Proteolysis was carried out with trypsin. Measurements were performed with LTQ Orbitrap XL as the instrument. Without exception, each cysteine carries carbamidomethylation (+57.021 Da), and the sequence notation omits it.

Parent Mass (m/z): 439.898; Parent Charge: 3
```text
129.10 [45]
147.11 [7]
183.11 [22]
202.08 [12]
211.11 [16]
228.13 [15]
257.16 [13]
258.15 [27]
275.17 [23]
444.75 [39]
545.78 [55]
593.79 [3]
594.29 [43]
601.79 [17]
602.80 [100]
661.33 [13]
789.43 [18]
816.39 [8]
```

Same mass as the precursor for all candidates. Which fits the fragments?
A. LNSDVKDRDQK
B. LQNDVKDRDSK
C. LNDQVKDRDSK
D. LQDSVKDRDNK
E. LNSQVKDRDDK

Answer: A (LNSDVKDRDQK).

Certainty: 0.99
Peak labels:
- y10++, 602.80
- y9++, 545.78
- y1-H2O+, 129.10
- y10-NH3++, 594.29
- y7++, 444.75
- y2-NH3+, 258.15
- y2+, 275.17
- y6+, 789.43
- b2-NH3+, 211.11
- b2+, 228.13
- y2-H2O+, 257.16
- y5+, 661.33
- int. NS, 202.08
- y1+, 147.11
- y10-H2O++, 593.79